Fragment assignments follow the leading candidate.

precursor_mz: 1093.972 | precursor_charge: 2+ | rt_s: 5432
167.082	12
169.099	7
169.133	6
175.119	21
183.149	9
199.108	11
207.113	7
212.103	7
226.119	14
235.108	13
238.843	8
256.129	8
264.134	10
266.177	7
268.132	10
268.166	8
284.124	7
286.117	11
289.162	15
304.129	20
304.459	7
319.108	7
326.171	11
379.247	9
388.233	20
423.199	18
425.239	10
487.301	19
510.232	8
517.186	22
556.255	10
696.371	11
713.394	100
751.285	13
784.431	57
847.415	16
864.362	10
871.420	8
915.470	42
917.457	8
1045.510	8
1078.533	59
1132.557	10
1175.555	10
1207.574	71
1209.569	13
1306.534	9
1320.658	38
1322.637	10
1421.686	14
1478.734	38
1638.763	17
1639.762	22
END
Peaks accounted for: AP internal 169.099, y1 175.119, a2 207.113, b2 235.108, y2 289.162, b3-H3PO4 304.129, C[Carbamidomethyl]GT internal 319.108, PEV internal 326.171, y3 388.233, PEVV internal 425.239, y4 487.301, y6-NH3 696.371, y6 713.394, y7 784.431, y8 915.470, y9 1078.533, y10 1207.574, y11 1320.658, y13 1478.734, y14 1638.763, y14 isotope 1639.762
Putative peptide: AYS[Phospho]FC[Carbamidomethyl]GTIEYMAPEVVNR, near certain
Monoisotopic mass: 2185.9214 Da
Order not fixed by the main ion series: A1-Y2, S3-F4, G6-T7, P13-E14

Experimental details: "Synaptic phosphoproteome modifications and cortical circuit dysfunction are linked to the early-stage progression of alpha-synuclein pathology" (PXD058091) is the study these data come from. Derived from Mus musculus. Protein cleavage by trypsin. Note that the data were acquired on Orbitrap Fusion Lumos with HCD fragmentation.